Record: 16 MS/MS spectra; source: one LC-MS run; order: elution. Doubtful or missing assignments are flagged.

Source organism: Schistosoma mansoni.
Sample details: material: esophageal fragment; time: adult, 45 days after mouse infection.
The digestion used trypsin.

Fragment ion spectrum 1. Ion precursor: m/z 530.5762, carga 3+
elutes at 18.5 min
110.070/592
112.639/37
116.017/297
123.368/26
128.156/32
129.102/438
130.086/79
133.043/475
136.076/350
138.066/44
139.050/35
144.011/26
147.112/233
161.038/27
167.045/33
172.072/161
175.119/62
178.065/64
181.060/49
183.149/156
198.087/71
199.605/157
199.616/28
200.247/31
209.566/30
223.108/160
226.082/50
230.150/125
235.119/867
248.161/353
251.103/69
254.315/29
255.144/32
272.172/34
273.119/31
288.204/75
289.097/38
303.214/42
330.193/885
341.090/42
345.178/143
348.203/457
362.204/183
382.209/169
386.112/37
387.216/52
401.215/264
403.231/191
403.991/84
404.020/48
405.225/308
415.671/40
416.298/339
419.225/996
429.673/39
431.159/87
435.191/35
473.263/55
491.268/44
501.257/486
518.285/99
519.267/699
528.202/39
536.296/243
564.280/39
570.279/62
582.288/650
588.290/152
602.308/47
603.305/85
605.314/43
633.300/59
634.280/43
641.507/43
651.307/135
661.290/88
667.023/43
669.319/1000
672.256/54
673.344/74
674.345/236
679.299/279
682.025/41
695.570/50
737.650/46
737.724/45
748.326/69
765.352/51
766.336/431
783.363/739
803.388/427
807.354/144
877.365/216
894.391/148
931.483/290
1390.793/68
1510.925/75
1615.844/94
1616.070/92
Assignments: y1 (147.11), y2 (248.16), y3 (362.20), y4 (419.23), y5 (582.29), y6 (669.32), y7 (783.36), b2 (235.12), b3 (348.20), b4 (405.23), b5 (519.27), b6 (679.30), b7 (807.35), y1-H2O (129.10), y1-NH3 (130.09), y2-H2O (230.15), y3-NH3 (345.18), y4-H2O (401.22), y5-H2O (564.28), y6-H2O (651.31), y7-H2O (765.35), y7-NH3 (766.34), y8-NH3 (894.39), b3-H2O (330.19), b4-H2O (387.22), b5-H2O (501.26), b6-H2O (661.29), internal-GN (172.07), internal-SY-CO (223.11), internal-SY (251.10), internal-GNT (273.12), internal-C(cam)Q (289.10), internal-PIGN (382.21), imm. H (110.07), imm. C(cam) (133.04), imm. Y (136.08)
Suggested sequence: HPIGNC(cam)QNSYGNTK
Probability: 99%

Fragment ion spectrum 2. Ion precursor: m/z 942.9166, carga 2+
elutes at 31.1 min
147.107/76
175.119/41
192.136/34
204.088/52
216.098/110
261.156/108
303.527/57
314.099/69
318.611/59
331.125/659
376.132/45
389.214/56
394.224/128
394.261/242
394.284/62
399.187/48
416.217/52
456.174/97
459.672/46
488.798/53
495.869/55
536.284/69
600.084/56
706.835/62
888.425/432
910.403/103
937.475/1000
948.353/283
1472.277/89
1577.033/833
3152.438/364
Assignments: y2 (261.16), y3 (389.21), y4 (536.28), b2 (216.10), b3 (331.13), b3-NH3 (314.10)
Suggested sequence: TNDITESNSDSNAFQNK
Probability: 90%

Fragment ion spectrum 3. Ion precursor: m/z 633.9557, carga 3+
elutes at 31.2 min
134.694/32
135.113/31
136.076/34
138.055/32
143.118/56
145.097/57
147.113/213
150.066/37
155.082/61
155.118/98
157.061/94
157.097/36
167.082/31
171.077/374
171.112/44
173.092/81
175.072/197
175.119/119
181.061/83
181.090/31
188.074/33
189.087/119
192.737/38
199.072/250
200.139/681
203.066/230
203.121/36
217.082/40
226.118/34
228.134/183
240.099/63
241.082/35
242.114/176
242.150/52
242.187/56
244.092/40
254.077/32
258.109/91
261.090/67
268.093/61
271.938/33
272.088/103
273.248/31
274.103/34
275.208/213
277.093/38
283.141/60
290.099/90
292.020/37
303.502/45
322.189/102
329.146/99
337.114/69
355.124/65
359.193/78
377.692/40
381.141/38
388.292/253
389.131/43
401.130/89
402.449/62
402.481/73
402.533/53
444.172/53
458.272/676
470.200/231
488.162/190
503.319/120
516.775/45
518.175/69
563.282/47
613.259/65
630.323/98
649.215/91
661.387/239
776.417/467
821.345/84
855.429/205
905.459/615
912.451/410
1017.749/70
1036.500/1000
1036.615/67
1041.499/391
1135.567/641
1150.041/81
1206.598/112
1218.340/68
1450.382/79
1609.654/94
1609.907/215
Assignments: y1 (147.11), y2 (275.21), y3 (388.29), y4 (503.32), y6 (661.39), y7 (776.42), y8 (905.46), y9 (1036.50), y10 (1135.57), y11 (1206.60), b2 (217.08), y6-H2O++ (322.19), b2-H2O (199.07), b4-H2O (401.13), b5-H2O (488.16), a2 (189.09), internal-SSD-H2O (272.09), internal-DSA (274.10), internal-SSD (290.10), internal-STAV (359.19), internal-DSAD (389.13)
Suggested sequence: ESSDSSTAVMEDSADIKK
Probability: 99%

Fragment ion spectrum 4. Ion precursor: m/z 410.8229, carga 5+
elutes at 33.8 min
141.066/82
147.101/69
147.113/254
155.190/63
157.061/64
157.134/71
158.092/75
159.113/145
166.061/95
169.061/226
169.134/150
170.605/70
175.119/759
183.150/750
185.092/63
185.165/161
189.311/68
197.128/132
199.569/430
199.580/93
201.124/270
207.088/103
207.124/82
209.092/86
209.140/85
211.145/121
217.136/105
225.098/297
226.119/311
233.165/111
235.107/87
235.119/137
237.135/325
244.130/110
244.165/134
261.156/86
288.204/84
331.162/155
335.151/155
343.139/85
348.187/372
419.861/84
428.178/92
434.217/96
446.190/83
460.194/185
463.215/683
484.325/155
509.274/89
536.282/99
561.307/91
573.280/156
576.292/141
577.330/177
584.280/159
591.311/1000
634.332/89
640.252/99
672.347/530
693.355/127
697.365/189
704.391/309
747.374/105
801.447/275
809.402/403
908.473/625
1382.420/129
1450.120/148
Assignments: y1 (147.11), y2 (261.16), y3 (348.19), y4 (463.22), y5 (591.31), y6 (704.39), y7 (801.45), y2-NH3 (244.13), y3-NH3 (331.16), y4-NH3 (446.19), b2-H2O (169.06), b5-H2O (460.19), b6-H2O (573.28), b7-H2O (672.35), b8-H2O (809.40), b9-H2O (908.47), internal-VP-CO (169.13), internal-PI-CO (183.15), internal-VP (197.13), internal-HS-H2O (207.09), internal-PH-CO (207.12), internal-VH-CO (209.14), internal-PI (211.15), internal-HS (225.10), internal-PH (235.12), internal-VH (237.14)
Suggested sequence: EGGPHLVHVHSVPIKDSNK
Probability: 90%

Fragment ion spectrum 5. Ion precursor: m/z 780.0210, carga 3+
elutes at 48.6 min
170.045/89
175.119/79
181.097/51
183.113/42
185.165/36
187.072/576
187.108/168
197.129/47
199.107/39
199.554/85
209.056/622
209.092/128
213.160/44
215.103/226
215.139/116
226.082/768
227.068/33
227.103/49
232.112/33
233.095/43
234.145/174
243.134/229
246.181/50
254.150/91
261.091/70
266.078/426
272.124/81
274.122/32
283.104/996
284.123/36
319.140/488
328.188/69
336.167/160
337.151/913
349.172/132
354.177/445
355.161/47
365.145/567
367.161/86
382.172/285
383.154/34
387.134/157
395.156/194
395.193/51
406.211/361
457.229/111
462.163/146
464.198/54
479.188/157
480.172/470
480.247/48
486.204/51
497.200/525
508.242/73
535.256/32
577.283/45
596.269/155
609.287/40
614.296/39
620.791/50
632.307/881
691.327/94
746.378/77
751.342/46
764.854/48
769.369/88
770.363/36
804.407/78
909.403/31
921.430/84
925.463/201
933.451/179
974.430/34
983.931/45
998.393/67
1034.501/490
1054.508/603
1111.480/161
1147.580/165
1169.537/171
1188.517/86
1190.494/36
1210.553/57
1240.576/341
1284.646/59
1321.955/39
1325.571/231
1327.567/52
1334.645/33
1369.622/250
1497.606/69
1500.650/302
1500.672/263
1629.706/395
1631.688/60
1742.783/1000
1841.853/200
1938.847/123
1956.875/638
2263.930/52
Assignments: y2 (246.18), y3 (406.21), y4 (535.26), y5 (632.31), y6 (769.37), y7 (925.46), y8 (1054.51), y10 (1240.58), y10++ (620.79), y11 (1369.62), y12 (1500.65), y13 (1629.71), y14 (1742.78), y15 (1841.85), y15++ (921.43), y16 (1956.88), b2 (226.08), b3 (283.10), b4 (382.17), b5 (497.20), b6 (596.27), y5-H2O (614.30), b2-NH3 (209.06), b3-NH3 (266.08), b4-NH3 (365.15), b5-H2O (479.19), b5-NH3 (480.17), a4 (354.18), internal-VL-CO (185.17), internal-AD (187.07), internal-VD-CO (187.11), internal-PE-CO (199.11), internal-PE-H2O (209.09), internal-VL (213.16), internal-VD (215.10), internal-LE-CO (215.14), internal-PE (227.10), internal-EM-CO (233.10), internal-LE (243.13), internal-EM (261.09), internal-GVD (272.12), internal-DVL (328.19), internal-PEC(cam) (387.13), internal-DVLE (457.23), internal-PEC(cam)V (486.20)
Suggested sequence: (pyro)-QNGVDVLEMEADERHPEC(cam)VK
Probability: 99%

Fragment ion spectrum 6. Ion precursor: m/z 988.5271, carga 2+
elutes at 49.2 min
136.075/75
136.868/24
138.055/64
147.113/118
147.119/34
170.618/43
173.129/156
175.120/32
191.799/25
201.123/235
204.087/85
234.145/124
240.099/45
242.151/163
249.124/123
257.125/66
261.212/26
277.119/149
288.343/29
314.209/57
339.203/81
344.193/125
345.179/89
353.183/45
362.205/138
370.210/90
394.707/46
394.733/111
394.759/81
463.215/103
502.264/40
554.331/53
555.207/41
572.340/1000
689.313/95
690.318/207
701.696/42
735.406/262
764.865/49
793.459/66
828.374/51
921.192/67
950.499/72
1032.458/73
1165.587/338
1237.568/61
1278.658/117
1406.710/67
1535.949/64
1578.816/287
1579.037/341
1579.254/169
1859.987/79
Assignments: y1 (147.11), y2 (234.15), y3 (362.21), y5 (572.34), y6 (735.41), y8 (950.50), y10 (1165.59), y11 (1278.66), b2 (201.12), b3 (314.21), y3-H2O (344.19), y3-NH3 (345.18), y5-H2O (554.33), b7-H2O (793.46), a2 (173.13), internal-LQ (242.15), internal-QQ (257.13), internal-PIQ (339.20), internal-LQQ (370.21), internal-QYPI (502.26), imm. Y (136.08)
Suggested sequence: SILQQQLSQSQYPIQSK
Probability: 99%

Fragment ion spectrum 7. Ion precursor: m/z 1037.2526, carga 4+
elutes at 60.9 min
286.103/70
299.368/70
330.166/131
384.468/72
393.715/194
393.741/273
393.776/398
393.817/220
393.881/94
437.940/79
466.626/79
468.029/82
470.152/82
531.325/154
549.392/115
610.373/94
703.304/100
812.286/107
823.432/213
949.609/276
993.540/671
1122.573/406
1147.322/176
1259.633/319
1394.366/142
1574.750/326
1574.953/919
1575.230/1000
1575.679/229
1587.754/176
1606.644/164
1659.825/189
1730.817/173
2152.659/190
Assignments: y5 (531.33), y7 (823.43), y9 (993.54), y10 (1122.57), y11 (1259.63), y14 (1587.75), b3 (330.17)
Suggested sequence: TLDSDSTLPEGTSQDKTNLNIWAAAEQHEGIYEGTVVR
Probability: 60%

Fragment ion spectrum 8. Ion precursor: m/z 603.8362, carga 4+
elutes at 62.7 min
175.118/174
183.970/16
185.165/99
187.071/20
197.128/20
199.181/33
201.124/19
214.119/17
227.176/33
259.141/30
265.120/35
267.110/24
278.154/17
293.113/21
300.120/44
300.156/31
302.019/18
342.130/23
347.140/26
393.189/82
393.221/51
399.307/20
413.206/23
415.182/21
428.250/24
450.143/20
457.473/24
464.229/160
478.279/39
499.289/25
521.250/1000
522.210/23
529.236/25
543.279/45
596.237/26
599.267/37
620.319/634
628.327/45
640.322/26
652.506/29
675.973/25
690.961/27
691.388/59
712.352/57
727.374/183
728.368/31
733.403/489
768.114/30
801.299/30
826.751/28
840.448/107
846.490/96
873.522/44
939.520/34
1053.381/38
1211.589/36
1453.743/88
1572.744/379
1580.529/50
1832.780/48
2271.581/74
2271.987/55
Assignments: y1 (175.12), y4 (464.23), y5 (521.25), y6 (620.32), y7 (733.40), y8 (846.49), b4 (428.25), b5 (499.29), b6 (628.33), b14 (1453.74), b14++ (727.37), b16++ (840.45), y2-NH3 (259.14), internal-DA (187.07), internal-II-CO (199.18), internal-VGG (214.12), internal-II (227.18), internal-PSD (300.12), internal-AEV (300.16), internal-GGMT (347.14), internal-PSDI (413.21), internal-DAEV (415.18), internal-PSDIGE (599.27)
Suggested sequence: ALKDAEVKPSDIGEIILVGGMTR
Probability: 90%

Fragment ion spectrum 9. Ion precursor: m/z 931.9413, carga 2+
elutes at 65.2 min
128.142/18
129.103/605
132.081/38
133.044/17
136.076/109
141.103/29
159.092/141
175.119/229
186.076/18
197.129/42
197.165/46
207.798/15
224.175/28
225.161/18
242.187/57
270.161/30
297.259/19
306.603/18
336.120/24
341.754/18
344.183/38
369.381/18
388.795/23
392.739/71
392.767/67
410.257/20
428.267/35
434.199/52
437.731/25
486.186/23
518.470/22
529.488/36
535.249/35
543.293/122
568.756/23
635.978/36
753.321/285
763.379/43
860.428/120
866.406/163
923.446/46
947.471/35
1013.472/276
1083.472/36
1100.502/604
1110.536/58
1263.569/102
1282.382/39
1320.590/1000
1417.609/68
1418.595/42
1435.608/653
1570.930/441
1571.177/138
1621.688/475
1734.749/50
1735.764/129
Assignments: y1 (175.12), y4 (434.20), y5 (535.25), y7 (753.32), y8 (866.41), y9 (1013.47), y10 (1100.50), y11 (1263.57), y12 (1320.59), y13 (1435.61), y14 (1621.69), b2 (242.19), b3 (428.27), b4 (543.29), b6 (763.38), y10-NH3 (1083.47), y13-H2O (1417.61), y13-NH3 (1418.60), b2-H2O (224.18), b2-NH3 (225.16), b3-H2O (410.26), internal-DGY (336.12), imm. Y (136.08), imm. W (159.09)
Suggested sequence: KLWDGYSFLSMTGSDR
Probability: 99%

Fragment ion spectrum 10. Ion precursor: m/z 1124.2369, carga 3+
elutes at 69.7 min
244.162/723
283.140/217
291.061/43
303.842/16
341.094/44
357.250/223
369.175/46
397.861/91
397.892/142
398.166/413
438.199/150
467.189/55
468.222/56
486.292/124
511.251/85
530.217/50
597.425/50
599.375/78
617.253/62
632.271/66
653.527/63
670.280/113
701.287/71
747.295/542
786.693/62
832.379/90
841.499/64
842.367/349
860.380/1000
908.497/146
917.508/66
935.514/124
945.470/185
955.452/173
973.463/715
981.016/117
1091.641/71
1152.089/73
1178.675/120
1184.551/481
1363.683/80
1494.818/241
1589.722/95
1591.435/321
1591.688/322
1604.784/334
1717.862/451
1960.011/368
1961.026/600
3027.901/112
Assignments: y2 (244.16), y3 (357.25), y4 (486.29), y5 (599.38), y7 (841.50), y9 (1091.64), y10 (1178.68), y18 (1961.03), y18++ (981.02), b5 (511.25), b8 (860.38), b9 (973.46), b11 (1184.55), b8-H2O (842.37), b9-H2O (955.45), a8 (832.38), a9 (945.47), internal-PQG (283.14), internal-PQGD (398.17), internal-PNPE (438.20), internal-PGQGQ (468.22), internal-PQGDSF (632.27)
Suggested sequence: LPQGDSFDIPNPEPGQGQSDISHLEILELPK
Probability: 90%

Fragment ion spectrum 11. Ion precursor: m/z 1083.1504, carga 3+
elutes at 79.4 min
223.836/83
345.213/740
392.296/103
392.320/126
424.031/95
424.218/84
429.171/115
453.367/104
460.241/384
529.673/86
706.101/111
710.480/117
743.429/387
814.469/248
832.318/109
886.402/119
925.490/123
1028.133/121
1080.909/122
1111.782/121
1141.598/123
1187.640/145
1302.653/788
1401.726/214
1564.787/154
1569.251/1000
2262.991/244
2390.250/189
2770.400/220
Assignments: y3 (345.21), y4 (460.24), y7 (743.43), y8 (814.47), y11 (1187.64), y12 (1302.65), y13 (1401.73), y14 (1564.79), y9-H2O (925.49), b8-NH3 (832.32), internal-DAQN (429.17)
Suggested sequence: VMGMGQNMGYDAQNDAYVDMIEAGIIDPTK
Probability: 90%

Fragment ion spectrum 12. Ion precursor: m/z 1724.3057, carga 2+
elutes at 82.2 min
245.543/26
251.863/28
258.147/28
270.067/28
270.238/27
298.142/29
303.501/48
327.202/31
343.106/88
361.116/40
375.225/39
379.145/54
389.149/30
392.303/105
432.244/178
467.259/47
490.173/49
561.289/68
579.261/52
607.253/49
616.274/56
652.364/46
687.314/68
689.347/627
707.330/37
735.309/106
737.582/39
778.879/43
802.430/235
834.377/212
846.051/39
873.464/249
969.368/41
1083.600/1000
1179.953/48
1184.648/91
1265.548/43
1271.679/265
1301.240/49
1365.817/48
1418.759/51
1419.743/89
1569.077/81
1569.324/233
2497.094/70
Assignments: y3 (375.23), y4 (432.24), y5 (561.29), y7 (689.35), y8 (802.43), y9 (873.46), y11 (1083.60), y12 (1184.65), y13 (1271.68), y14 (1418.76), b4 (327.20), b6 (616.27), b7 (687.31), b8 (834.38), y2-H2O (258.15), internal-EC(cam)A-H2O (343.11), internal-EC(cam)A (361.12), internal-C(cam)AF (379.15), internal-VEC(cam) (389.15)
Suggested sequence: AGVVEC(cam)AFVESDVTEC(cam)EFFSTPLALGAEGVEK
Probability: 90%

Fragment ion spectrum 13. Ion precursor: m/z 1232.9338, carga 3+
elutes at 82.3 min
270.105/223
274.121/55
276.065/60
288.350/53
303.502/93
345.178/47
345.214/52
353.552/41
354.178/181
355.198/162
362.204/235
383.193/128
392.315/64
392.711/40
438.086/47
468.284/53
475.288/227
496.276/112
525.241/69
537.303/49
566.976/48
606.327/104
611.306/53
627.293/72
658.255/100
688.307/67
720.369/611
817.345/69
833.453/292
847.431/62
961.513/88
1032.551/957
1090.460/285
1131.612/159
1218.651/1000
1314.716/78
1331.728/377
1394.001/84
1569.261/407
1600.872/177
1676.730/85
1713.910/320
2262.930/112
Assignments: y3 (362.20), y4 (475.29), y5 (606.33), y6 (720.37), y7 (833.45), y8 (961.51), y9 (1032.55), y10 (1131.61), y11 (1218.65), y12 (1331.73), y16 (1713.91), b2 (274.12), b5 (627.29), b9 (1090.46), y3-NH3 (345.18), y12-NH3 (1314.72), internal-C(cam)D (276.07), internal-PQQ (354.18), internal-PDGL (383.19), internal-PDGLL (496.28), internal-PQQGN (525.24), internal-PQQGNY (688.31)
Suggested sequence: C(cam)LPQQGNYEFASTLVC(cam)DPDGLLSVAQINMLNTK
Probability: 90%

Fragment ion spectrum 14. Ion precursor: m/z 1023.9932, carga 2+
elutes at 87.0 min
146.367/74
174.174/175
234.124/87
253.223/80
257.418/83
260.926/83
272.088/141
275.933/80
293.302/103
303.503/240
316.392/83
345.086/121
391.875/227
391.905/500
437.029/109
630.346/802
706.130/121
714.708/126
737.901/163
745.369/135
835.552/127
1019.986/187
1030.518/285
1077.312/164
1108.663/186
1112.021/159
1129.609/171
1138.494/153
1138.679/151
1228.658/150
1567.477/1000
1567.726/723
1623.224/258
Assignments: y6 (630.35), y7 (745.37), y9 (1030.52), y10 (1129.61), y11 (1228.66), b3-H2O (345.09)
Suggested sequence: DC(cam)SLDDIVVWVDPLDGTK
Probability: 90%

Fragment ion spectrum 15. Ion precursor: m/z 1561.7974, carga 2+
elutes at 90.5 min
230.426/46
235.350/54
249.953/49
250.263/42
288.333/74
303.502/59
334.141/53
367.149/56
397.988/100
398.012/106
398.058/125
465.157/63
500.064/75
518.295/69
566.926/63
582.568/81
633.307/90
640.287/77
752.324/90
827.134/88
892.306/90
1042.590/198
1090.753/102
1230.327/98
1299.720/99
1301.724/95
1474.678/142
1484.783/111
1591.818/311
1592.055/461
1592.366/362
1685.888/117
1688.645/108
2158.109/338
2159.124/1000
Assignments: y4 (518.30), y9 (1042.59), y12 (1299.72), y14 (1484.78), y20 (2159.12), b7 (752.32), internal-FAD (334.14)
Suggested sequence: AFADAFEVIPYTLAENAGLSPVQTVTELR
Probability: 60%

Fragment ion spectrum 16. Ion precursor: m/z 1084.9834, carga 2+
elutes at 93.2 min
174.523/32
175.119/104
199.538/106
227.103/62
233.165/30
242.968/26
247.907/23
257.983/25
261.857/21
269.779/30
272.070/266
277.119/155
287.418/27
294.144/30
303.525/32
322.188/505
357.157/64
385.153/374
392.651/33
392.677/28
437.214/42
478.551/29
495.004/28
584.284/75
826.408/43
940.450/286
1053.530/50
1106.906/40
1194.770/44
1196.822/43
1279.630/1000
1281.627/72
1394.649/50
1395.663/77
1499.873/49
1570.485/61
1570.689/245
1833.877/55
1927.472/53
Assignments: y1 (175.12), y2 (322.19), y3 (437.21), y4 (584.28), y6 (826.41), y7 (940.45), y8 (1053.53), y10 (1279.63), y11 (1394.65), b2 (272.07), b3 (385.15), a3 (357.16), internal-PE (227.10), internal-FE (277.12), y11 M+1 (1395.66)
Suggested sequence: (pyro)-QC(cam)LFENDPEINELFDFR
Probability: 99%